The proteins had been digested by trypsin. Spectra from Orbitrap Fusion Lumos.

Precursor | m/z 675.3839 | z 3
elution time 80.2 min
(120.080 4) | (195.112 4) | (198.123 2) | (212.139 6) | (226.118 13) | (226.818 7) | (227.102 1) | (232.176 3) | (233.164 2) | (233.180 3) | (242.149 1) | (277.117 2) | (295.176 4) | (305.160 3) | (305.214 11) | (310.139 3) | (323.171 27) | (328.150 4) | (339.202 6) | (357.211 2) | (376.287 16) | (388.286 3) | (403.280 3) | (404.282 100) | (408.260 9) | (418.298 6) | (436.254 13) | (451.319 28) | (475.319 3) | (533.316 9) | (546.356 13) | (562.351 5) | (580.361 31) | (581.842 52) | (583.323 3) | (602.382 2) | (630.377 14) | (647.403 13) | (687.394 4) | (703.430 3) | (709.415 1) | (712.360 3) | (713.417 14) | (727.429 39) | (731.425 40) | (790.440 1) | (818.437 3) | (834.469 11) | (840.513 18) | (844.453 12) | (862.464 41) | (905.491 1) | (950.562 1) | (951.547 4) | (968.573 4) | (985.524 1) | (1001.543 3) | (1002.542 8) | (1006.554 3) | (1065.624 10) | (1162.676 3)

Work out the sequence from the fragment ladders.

The precursor at m/z 675.3839 with charge 3+ has a neutral mass of 2023.130 Da.

Stepping through the y ions from the C-terminus, beginning from water plus a proton (19.018):
y1 451.319: +432.301 = K(+304.21)
y2 580.361: +129.042 = E
y3 727.429: +147.068 = F
y4 840.513: +113.084 = L/I
y5 968.573: +128.060 = Q
y6 1065.624: +97.051 = P
y7 1162.676: +97.052 = P
From the final y ion to the whole peptide (MH+): 861.46 = an unassigned stretch

The b series goes from the N-terminus, and its starting value is a proton (1.007):
b1 404.282: +403.275 = V with the terminal +304.21
b3 630.377: +226.095 = possibly E + P
b4 731.425: +101.048 = T
b5 862.464: +131.039 = M

Sequence with mass gaps: (+304.21)-V[226.095 Da]TMPPQLFEK(+304.21). L is written for L/I.

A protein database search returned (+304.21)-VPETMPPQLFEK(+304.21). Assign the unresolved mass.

Gap 226.095 -> PE (226.095)
The whole peptide comes to 2023.131 Da, against 2023.130 measured.

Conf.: 99%
Annotation: 120.080 F immonium, 195.112 internal PP, 198.123 internal PQ-CO, 226.118 internal PQ, 227.102 internal PE, 242.149 internal QL, 277.117 internal FE, 305.214 whole tag, 310.139 internal PET-H2O, 323.171 internal PPQ, 328.150 internal PET, 339.202 internal PQL, 376.287 a1, 404.282 b1, 436.254 internal PPQL, 451.319 y1, 533.316 y6++, 562.351 y2-H2O, 580.361 y2, 581.842 y7++, 583.323 internal PPQLF, 602.382 a3, 630.377 b3, 703.430 a4, 709.415 y3-H2O, 712.360 internal PPQLFE, 713.417 b4-H2O, 727.429 y3, 731.425 b4, 834.469 a5, 840.513 y4, 844.453 b5-H2O, 862.464 b5, 950.562 y5-H2O, 951.547 y5-NH3, 968.573 y5, 1065.624 y6, 1162.676 y7